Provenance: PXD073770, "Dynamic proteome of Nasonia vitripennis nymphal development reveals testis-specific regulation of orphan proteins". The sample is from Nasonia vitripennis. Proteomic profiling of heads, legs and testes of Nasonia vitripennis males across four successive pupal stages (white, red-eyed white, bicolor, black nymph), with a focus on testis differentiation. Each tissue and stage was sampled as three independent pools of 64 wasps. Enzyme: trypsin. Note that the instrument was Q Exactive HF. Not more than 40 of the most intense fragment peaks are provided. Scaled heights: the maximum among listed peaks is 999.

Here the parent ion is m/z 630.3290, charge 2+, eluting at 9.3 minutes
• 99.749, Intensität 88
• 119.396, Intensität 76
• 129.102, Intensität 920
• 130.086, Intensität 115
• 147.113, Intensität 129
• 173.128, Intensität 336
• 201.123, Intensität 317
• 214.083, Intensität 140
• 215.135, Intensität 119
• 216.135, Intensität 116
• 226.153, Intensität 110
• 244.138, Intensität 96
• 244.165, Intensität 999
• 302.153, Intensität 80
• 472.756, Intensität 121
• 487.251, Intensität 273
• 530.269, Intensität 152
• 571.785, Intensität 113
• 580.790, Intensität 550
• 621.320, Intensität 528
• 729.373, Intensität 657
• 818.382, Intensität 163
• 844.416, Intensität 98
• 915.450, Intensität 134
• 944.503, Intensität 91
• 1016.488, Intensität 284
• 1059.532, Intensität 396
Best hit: VTDSKSEAPTPK
Estimated confidence: 0.99
Next best: -
Modified residues: none; Chemical formula: C53H90N14O21; Matched intensity: 87%; Backbone bonds with an ion: 8 of 11; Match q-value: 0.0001; Organism: Nasonia vitripennis
What each peak is: y1-H2O = 129.102, y1-NH3 = 130.086, y1 = 147.113, a2 = 173.128, b2 = 201.123, int(SK) = 216.135, y2-H2O = 226.153, y2 = 244.165, y9 2+ = 472.756, y10 2+ = 530.269, y11-H2O 2+ = 571.785, y11 2+ = 580.790, parent-H2O 2+ = 621.320, y7 = 729.373, b8 = 818.382, b9 = 915.450, y9 = 944.503, b10 = 1016.488, y10 = 1059.532